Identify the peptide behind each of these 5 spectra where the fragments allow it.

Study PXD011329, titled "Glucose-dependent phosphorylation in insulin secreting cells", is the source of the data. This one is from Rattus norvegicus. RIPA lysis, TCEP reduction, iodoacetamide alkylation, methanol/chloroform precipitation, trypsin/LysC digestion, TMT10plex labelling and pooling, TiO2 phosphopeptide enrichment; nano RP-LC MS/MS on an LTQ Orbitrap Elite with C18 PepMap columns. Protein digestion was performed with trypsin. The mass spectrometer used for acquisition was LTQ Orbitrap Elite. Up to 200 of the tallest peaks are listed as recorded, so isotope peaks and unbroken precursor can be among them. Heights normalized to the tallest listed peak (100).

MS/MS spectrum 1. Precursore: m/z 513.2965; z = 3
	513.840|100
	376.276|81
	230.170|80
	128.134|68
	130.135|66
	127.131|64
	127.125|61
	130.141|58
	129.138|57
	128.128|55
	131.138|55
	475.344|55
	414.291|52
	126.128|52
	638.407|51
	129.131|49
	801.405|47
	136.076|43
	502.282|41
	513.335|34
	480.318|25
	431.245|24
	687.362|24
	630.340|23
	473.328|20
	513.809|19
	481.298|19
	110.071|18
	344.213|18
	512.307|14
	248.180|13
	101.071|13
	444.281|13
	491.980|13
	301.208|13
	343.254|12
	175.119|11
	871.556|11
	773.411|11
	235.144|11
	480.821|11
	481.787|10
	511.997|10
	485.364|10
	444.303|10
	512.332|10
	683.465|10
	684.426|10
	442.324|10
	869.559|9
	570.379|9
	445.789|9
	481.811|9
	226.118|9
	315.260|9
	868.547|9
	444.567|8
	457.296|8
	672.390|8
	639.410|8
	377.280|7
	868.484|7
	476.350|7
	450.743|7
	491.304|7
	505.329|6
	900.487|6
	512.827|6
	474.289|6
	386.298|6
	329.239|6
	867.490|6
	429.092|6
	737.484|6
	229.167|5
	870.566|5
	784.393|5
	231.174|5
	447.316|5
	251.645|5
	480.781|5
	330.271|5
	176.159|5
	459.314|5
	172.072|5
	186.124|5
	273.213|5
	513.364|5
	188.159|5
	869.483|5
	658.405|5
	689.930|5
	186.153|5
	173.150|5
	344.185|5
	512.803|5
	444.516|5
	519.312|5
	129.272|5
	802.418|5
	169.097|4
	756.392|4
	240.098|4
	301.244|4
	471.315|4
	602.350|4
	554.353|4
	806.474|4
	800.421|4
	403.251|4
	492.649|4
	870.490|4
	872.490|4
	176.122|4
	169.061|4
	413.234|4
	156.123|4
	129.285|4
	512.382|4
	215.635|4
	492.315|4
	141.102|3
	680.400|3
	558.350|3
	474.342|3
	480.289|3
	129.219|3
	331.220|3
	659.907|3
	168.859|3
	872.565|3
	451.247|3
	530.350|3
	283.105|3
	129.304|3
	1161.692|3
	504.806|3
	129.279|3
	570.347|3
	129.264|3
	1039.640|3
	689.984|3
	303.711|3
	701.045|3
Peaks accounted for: 376.276 y(1) +K(tmt), 475.344 y(2) +V, 638.407 y(3) +Y, 344.213 b(1) +(tmt)-N, 431.245 b(2) +S, 502.282 b(3) +A, 630.340 b(4) +Q, 687.362 b(5) +G, 801.405 b(6) +N, 413.234 b(2)-H2O, 403.251 a(2), 474.289 a(3), 602.350 a(4), 773.411 a(6), 101.071 Q immonium, 136.076 Y immonium, 230.170 tag ion, 126.128 tag reporter, 127.125 tag reporter, 127.131 tag reporter, 128.128 tag reporter, 128.134 tag reporter, 129.131 tag reporter, 129.138 tag reporter, 130.135 tag reporter, 130.141 tag reporter, 131.138 tag reporter, 231.174 tag ion isotope, 377.280 y(1) isotope, 476.350 y(2) isotope, 639.410 y(3) isotope
Ranked matches:
1) (tmt)-NSAQGNVYVK(tmt) (prob. 0.99)
Modified residues: a TMT 6/10/11-plex tag on the N-terminus and a TMT 6/10/11-plex tag on K10
Bonds covered: 9 of 9
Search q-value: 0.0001
Measured neutral mass: 1536.868 Da
Stretches of unproven order: none

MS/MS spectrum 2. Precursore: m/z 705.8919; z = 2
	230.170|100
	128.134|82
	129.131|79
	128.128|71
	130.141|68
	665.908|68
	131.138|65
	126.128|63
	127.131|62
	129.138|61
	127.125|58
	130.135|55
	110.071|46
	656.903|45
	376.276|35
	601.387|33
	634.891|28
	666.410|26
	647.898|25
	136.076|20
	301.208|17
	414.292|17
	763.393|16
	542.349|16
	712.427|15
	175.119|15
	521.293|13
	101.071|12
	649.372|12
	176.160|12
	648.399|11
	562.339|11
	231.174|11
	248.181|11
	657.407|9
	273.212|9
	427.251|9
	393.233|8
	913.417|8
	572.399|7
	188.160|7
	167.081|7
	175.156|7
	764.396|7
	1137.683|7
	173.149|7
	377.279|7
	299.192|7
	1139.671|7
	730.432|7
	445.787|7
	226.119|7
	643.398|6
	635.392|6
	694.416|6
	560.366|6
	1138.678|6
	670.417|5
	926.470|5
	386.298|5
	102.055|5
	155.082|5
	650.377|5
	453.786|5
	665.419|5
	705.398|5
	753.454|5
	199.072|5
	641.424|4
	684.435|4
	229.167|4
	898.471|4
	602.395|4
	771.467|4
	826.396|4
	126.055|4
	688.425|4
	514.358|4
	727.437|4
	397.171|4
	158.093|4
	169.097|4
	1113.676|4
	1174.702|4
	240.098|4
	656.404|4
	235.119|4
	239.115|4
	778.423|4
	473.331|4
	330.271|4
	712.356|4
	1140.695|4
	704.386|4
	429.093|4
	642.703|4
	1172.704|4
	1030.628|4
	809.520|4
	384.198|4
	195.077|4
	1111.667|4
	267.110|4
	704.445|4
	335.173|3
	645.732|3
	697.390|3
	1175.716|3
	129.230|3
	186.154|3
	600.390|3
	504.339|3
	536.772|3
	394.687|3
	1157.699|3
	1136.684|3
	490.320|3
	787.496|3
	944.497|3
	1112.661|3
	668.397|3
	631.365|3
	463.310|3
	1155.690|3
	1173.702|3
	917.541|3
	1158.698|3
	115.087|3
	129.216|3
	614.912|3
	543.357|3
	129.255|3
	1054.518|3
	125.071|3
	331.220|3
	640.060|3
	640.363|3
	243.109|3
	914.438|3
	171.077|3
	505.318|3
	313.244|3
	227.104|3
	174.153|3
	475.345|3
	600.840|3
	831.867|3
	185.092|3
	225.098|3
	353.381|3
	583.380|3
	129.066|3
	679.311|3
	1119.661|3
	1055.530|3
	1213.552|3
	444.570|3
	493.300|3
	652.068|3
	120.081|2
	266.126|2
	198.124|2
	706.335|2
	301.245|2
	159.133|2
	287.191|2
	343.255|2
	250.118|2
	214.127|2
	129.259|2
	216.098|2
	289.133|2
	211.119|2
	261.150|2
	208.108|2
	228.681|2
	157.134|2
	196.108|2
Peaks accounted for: 376.276 y(1) +K(tmt), 504.339 y(2) +Q, 601.387 y(3) +P, 301.208 b(1) +(tmt)-A, 414.292 b(2) +L, 542.349 b(3) +Q, 643.398 b(4) +T, 583.380 y(3)-H2O, 273.212 a(1), 386.298 a(2), 514.358 a(3), 656.903 parent-H3PO4++, 101.071 Q immonium, 230.170 tag ion, 126.128 tag reporter, 127.125 tag reporter, 127.131 tag reporter, 128.128 tag reporter, 128.134 tag reporter, 129.131 tag reporter, 129.138 tag reporter, 130.135 tag reporter, 130.141 tag reporter, 131.138 tag reporter, 231.174 tag ion isotope, 377.279 y(1) isotope, 543.357 b(3) isotope, 602.395 y(3) isotope, 657.407 parent-H3PO4++ isotope
Ranked matches:
1) (tmt)-ALQTS(ph)PQK(tmt) (prob. 0.98)
Modified residues: a TMT 6/10/11-plex tag on the N-terminus, phosphorylation on S5 and a TMT 6/10/11-plex tag on K8
Bonds covered: 7 of 7
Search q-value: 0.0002
Measured neutral mass: 1409.769 Da
Stretches of unproven order: none

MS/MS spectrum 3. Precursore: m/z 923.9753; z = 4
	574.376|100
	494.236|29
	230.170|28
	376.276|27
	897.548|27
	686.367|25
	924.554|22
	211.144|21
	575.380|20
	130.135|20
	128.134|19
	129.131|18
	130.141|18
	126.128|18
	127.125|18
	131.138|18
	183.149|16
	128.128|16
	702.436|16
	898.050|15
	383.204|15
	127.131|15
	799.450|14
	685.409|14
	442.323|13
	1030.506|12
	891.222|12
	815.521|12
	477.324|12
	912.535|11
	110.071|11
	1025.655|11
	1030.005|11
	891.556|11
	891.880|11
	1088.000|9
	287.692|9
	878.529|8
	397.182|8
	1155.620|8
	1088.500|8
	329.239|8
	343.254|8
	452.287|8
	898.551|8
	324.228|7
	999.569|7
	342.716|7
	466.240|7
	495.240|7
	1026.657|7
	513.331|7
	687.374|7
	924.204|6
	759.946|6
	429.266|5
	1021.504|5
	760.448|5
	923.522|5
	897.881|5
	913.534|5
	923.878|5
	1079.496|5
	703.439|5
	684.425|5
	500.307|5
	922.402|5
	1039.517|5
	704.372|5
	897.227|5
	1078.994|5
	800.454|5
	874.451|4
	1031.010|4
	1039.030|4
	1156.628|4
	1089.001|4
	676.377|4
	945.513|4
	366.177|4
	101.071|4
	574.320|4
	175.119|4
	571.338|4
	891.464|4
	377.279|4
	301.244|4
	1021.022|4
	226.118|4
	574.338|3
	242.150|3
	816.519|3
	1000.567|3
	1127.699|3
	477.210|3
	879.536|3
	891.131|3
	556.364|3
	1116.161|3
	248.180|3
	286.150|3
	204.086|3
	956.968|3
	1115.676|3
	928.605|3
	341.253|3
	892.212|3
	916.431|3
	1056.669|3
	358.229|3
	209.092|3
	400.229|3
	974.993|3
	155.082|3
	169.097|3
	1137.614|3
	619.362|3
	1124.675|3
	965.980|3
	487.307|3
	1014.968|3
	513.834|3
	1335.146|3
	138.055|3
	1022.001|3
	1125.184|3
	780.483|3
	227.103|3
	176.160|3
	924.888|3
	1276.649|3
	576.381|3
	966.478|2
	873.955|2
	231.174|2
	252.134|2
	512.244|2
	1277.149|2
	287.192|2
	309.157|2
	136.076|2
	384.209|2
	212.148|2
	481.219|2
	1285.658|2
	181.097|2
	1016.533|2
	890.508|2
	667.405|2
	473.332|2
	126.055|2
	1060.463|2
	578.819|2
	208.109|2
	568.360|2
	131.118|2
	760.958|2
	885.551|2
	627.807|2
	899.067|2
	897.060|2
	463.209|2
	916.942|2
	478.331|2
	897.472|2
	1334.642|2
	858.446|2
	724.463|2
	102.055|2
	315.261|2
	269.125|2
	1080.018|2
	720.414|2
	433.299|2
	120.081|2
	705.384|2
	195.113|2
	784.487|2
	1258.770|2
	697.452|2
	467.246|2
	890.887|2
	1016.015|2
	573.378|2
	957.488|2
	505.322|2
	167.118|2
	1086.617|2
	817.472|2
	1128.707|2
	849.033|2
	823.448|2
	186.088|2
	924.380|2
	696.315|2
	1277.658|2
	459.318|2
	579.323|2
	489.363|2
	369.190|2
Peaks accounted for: 376.276 y(1) +K(tmt), 477.324 y(2) +T, 574.376 y(3) +P, 287.692 y(3)++, 702.436 y(4) +Q, 815.521 y(5) +L, 928.605 y(6) +L, 1025.655 y(7) +P, 513.331 y(7)++, 759.946 y(13)++, 287.192 b(1) +(tmt)-G, 358.229 b(2) +A, 429.266 b(3) +A, 500.307 b(4) +A, 571.338 b(5) +A, 686.367 b(6) +D, 799.450 b(7) +L, 912.535 b(8) +L, 999.569 b(9) +S, 916.431 b(16)++, 1088.000 b(20)++, 459.318 y(2)-H2O, 556.364 y(3)-H2O, 684.425 y(4)-H2O, 685.409 y(4)-NH3, 342.716 y(4)-H2O++, 568.360 y(8)-H2O++, 1155.620 b(11)-H3PO4, 1014.968 b(19)-H2O++, 1078.994 b(20)-H2O++, 155.082 PG internal, 167.118 PP-CO internal, 183.149 PL-CO internal, 186.088 GQ internal, 195.113 PP internal, 209.092 PE-H2O internal, 211.144 PL internal, 226.118 QP internal, 227.103 PE internal, 242.150 LQ internal, 252.134 PPG internal, 269.125 PGGG internal, 309.157 PPGG internal, 324.228 PLL internal, 366.177 PPGGG internal, 397.182 PGGGQ internal, 452.287 QPLL internal, 494.236 PPGGGQ internal, 101.071 Q immonium, 102.055 E immonium, 110.071 H immonium, 230.170 tag ion, 126.128 tag reporter, 127.125 tag reporter, 127.131 tag reporter, 128.128 tag reporter, 128.134 tag reporter, 129.131 tag reporter, 130.135 tag reporter, 130.141 tag reporter, 131.138 tag reporter, 212.148 PL internal isotope, 231.174 tag ion isotope, 377.279 y(1) isotope, 478.331 y(2) isotope, 495.240 PPGGGQ internal isotope, 513.834 y(7)++ isotope, 575.380 y(3) isotope, 576.381 y(3) 2nd isotope, 687.374 b(6) isotope, 703.439 y(4) isotope, 760.448 y(13)++ isotope, 800.454 b(7) isotope, 816.519 y(5) isotope, 913.534 b(8) isotope, 1000.567 b(9) isotope, 1026.657 y(7) isotope, 1079.496 b(20)-H2O++ isotope, 1088.500 b(20)++ isotope, 1089.001 b(20)++ 2nd isotope, 1156.628 b(11)-H3PO4 isotope
Ranked matches:
1) (tmt)-GAAAADLLSSS(ph)PESQHGGTQPPGGGQPLLQPTK(tmt) (prob. 0.70)
2) (tmt)-GAAAADLLSS(ph)SPESQHGGTQPPGGGQPLLQPTK(tmt) (prob. 0.20)
3) (tmt)-GAAAADLLSSSPES(ph)QHGGTQPPGGGQPLLQPTK(tmt) (prob. 0.05)
Measured neutral mass: 3691.872 Da

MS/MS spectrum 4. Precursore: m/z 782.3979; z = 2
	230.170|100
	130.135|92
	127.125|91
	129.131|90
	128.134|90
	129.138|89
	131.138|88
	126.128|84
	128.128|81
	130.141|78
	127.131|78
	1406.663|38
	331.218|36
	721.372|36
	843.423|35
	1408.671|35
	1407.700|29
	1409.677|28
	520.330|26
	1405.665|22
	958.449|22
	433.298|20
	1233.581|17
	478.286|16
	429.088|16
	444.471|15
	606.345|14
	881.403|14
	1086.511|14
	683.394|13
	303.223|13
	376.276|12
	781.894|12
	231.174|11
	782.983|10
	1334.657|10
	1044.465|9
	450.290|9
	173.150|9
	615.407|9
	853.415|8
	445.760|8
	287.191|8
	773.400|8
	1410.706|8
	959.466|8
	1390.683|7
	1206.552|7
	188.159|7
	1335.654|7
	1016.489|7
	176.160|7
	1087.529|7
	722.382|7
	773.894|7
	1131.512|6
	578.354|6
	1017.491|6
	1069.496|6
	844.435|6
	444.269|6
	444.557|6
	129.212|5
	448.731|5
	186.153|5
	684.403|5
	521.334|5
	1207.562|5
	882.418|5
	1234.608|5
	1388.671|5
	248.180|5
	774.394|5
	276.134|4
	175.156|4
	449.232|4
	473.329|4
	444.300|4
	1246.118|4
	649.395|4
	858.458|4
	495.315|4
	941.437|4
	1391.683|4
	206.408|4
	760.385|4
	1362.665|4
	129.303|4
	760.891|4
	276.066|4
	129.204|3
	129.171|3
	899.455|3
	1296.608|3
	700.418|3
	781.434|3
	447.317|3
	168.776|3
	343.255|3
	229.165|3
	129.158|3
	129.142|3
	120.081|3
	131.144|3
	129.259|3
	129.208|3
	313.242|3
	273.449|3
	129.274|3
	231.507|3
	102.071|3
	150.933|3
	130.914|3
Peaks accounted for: 376.276 y(1) +K(tmt), 433.298 y(2) +G, 520.330 y(3) +S, 683.394 y(4) +Y, 843.423 y(5) +C(cam), 958.449 y(6) +D, 1086.511 y(7) +Q, 1233.581 y(8) +F, 331.218 b(1) +(tmt)-T, 478.286 b(2) +F, 606.345 b(3) +Q, 721.372 b(4) +D, 881.403 b(5) +C(cam), 1044.465 b(6) +Y, 303.223 a(1), 450.290 a(2), 578.354 a(3), 773.400 parent-H2O++, 276.066 DC(cam) internal, 276.134 FQ internal, 120.081 F immonium, 230.170 tag ion, 126.128 tag reporter, 127.125 tag reporter, 127.131 tag reporter, 128.128 tag reporter, 128.134 tag reporter, 129.131 tag reporter, 129.138 tag reporter, 129.142 tag reporter, 130.135 tag reporter, 130.141 tag reporter, 131.138 tag reporter, 131.144 tag reporter, 231.174 tag ion isotope, 521.334 y(3) isotope, 684.403 y(4) isotope, 722.382 b(4) isotope
Ranked matches:
1) (tmt)-TFQDC(cam)YSGK(tmt) (prob. 0.99)
Modified residues: a TMT 6/10/11-plex tag on the N-terminus, carbamidomethylation on C5 and a TMT 6/10/11-plex tag on K9
Bonds covered: 8 of 8
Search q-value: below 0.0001
Measured neutral mass: 1562.781 Da
Stretches of unproven order: none

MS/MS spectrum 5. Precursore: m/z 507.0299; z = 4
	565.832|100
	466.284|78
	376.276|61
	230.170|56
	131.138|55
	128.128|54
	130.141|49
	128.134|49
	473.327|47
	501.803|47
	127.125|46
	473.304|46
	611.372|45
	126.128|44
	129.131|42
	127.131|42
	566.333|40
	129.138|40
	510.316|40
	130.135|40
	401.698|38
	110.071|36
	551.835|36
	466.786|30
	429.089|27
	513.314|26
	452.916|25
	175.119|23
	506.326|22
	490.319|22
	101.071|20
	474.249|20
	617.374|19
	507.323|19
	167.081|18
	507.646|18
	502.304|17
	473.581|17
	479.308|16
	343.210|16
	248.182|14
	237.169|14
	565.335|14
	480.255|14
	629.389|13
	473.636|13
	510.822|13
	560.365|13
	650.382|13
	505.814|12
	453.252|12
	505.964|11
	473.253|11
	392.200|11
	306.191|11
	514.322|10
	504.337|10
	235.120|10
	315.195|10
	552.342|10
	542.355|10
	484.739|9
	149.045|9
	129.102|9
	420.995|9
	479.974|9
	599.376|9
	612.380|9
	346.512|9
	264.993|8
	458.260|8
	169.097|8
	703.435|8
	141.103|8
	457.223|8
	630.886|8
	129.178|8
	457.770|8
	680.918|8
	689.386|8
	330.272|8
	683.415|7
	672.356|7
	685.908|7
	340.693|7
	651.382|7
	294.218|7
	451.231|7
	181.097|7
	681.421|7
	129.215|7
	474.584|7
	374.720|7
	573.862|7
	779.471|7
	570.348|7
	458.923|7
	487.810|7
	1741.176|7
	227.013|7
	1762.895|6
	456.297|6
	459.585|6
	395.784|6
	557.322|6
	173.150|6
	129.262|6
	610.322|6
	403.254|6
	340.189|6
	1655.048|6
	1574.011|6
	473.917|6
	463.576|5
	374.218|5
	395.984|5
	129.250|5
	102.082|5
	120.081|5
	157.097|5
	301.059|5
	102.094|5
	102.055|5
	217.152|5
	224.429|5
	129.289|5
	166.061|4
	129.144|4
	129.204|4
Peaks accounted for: 376.276 y(1) +K(tmt), 473.327 y(2) +P, 237.169 y(2)++, 560.365 y(3) +S, 294.218 b(1)++ +(tmt)-K(tmt), 466.284 b(4)++ +QTD, 501.803 b(5)++ +A, 565.832 b(6)++ +Q, 542.355 y(3)-H2O, 315.195 y(4)-H3PO4++, 457.770 b(4)-NH3++, 557.322 b(6)-NH3++, 101.071 Q immonium, 230.170 tag ion, 126.128 tag reporter, 127.125 tag reporter, 127.131 tag reporter, 128.128 tag reporter, 128.134 tag reporter, 129.131 tag reporter, 129.138 tag reporter, 129.144 tag reporter, 130.135 tag reporter, 130.141 tag reporter, 131.138 tag reporter, 466.786 b(4)++ isotope, 502.304 b(5)++ isotope, 566.333 b(6)++ isotope
Ranked matches:
1) (tmt)-K(tmt)QTDAQPAS(ph)SPK(tmt) (prob. 0.75)
2) (tmt)-K(tmt)QTDAQPASS(ph)PK(tmt) (prob. 0.25)
Measured neutral mass: 2024.090 Da